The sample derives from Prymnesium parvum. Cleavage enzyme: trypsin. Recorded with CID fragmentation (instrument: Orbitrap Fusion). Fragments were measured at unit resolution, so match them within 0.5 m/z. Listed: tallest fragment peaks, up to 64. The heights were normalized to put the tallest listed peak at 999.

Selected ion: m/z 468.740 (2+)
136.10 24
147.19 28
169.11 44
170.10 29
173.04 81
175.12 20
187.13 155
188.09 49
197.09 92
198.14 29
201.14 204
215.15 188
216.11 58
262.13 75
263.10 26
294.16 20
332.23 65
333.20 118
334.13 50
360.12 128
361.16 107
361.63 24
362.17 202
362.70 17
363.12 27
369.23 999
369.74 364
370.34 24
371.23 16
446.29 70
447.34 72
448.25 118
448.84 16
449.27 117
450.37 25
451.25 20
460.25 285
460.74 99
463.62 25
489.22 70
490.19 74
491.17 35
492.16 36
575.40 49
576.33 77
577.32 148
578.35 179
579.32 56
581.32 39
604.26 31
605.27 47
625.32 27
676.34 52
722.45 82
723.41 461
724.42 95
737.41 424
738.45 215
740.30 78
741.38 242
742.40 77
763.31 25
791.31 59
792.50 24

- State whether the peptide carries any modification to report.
  No, nothing to report.

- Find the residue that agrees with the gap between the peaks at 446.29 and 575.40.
  Between the peaks lies a gap of 129.11, matching glutamate (E), for which the residue mass is 129.04.

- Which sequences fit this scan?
  #1 DVFEIASR	secure

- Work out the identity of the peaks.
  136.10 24 unknown
147.19 28 unknown
169.11 44 unknown
170.10 29 unknown
173.04 81 unknown
175.12 20 y1
187.13 155 a2
188.09 49 unknown
197.09 92 b2-H2O
198.14 29 unknown
201.14 204 unknown
215.15 188 b2
216.11 58 unknown
262.13 75 y2
263.10 26 unknown
294.16 20 unknown
332.23 65 unknown
333.20 118 y3
334.13 50 unknown
360.12 128 unknown
361.16 107 unknown
361.63 24 unknown
362.17 202 b3
362.70 17 unknown
363.12 27 unknown
369.23 999 unknown
369.74 364 unknown
370.34 24 unknown
371.23 16 unknown
446.29 70 y4
447.34 72 unknown
448.25 118 unknown
448.84 16 unknown
449.27 117 unknown
450.37 25 unknown
451.25 20 unknown
460.25 285 unknown
460.74 99 unknown
463.62 25 unknown
489.22 70 unknown
490.19 74 unknown
491.17 35 unknown
492.16 36 unknown
575.40 49 y5
576.33 77 unknown
577.32 148 unknown
578.35 179 unknown
579.32 56 unknown
581.32 39 unknown
604.26 31 b5
605.27 47 unknown
625.32 27 unknown
676.34 52 unknown
722.45 82 y6
723.41 461 unknown
724.42 95 unknown
737.41 424 unknown
738.45 215 unknown
740.30 78 unknown
741.38 242 unknown
742.40 77 unknown
763.31 25 unknown
791.31 59 unknown
792.50 24 unknown

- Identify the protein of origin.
  Aminopeptidase N (AB1Y20_007280, A0AB34IX24), residues 896 to 903.